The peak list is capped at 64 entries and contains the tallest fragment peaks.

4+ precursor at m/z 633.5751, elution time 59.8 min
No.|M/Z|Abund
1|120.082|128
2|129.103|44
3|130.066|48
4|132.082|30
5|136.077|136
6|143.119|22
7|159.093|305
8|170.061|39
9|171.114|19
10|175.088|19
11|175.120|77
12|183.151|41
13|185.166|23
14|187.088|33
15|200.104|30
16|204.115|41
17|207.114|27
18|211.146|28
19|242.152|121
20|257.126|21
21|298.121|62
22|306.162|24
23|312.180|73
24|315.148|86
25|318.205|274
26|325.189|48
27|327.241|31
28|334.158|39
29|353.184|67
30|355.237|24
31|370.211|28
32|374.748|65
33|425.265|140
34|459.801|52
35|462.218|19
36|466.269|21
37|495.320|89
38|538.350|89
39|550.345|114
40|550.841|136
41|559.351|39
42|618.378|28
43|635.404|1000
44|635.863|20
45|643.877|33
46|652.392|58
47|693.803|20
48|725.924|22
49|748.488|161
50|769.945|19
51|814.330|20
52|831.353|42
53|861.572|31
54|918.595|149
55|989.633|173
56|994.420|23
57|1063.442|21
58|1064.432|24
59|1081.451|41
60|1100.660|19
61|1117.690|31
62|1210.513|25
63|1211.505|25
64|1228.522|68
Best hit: [Carbamyl]-N[Deamidated]KLVDGC[Carbamidomethyl]YSFWQAGLLPLLHR [fairly high]
Mods: carbamylation on the N-terminus, deamidation on N1 and carbamidomethylation on C7
Molecular formula: C116H175N31O31S
Monoisotopic mass: 2530.2791 Da
Matched intensity: 80%
Bond coverage: 12 of 20
Residues whose order the peaks leave open: N1-S9
Fragment assignments:
immonium F	120.08
immonium Y	136.08
internal-GL-CO	143.12
immonium W	159.09
internal-GL	171.11
y1	175.12
internal-LP-CO	183.15
internal-QA	200.10
internal-LP	211.15
internal-AGL	242.15
internal-QAG	257.13
internal-FW-CO	306.16
y2	312.18
internal-WQ	315.15
y5++	318.21
internal-FW	334.16
internal-AGLL	355.24
internal-QAGL	370.21
y6++	374.75
y3	425.27
y8++	459.80
internal-FWQ	462.22
y9++	495.32
y4	538.35
y10-NH3++	550.84
y10++	559.35
y5-NH3	618.38
y5	635.40
y11-NH3++	643.88
y11++	652.39
y12++	725.92
y6	748.49
y7	861.57
y8	918.60
y9	989.63
y10-NH3	1100.66
y10	1117.69
b10-NH3	1211.51

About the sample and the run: organism=Homo sapiens. Precursors were fragmented using HCD.